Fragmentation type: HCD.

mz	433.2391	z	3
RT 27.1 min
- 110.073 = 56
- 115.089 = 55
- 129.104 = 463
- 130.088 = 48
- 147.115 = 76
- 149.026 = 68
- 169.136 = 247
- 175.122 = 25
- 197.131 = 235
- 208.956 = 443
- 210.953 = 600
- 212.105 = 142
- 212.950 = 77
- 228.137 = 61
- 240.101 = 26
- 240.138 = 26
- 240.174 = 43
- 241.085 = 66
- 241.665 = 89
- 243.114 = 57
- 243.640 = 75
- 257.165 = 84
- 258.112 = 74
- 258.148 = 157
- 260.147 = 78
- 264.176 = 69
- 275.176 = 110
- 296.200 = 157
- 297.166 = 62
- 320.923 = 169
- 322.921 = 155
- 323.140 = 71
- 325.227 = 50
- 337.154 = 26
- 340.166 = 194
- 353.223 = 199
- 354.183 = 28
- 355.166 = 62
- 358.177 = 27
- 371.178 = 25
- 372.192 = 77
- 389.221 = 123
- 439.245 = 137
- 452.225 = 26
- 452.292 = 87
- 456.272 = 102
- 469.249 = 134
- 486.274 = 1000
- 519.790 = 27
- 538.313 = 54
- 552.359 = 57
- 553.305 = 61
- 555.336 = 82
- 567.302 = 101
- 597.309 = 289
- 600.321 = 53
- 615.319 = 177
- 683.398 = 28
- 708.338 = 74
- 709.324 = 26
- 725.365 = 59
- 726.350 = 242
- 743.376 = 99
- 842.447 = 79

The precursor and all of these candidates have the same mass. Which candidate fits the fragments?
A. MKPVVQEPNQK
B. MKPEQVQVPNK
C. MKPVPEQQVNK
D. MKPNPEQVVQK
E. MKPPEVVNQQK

Option A: MKPVVQEPNQK. Matched b and y ions by option: 14 for A, 3 for B, 5 for C, 4 for D and 4 for E.

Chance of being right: 0.99
Peak annotations:
486.27  y4
129.10  y1-H2O
597.31  y5-H2O
169.14  internal-PV-CO
726.35  y6-NH3
197.13  internal-PV
340.17  internal-PNQ
615.32  y5
296.20  internal-PVV
258.15  y2-NH3
212.11  internal-PN
439.25  b4-NH3
469.25  y4-NH3
389.22  y3
275.18  y2
456.27  b4
567.30  b10-H2O²⁺
743.38  y6
257.17  y2-H2O
555.34  b5
842.45  y7
260.15  b2
372.19  y6²⁺
147.12  y1
243.64  y4²⁺
258.11  internal-QE
355.17  internal-QEP
228.14  internal-VQ
553.31  internal-PVVQE
725.37  y6-H2O
243.11  internal-NQ
538.31  b5-NH3
325.23  internal-KPV
130.09  y1-NH3
683.40  b6
519.79  y9²⁺
240.10  internal-QE-H2O
337.15  internal-QEP-H2O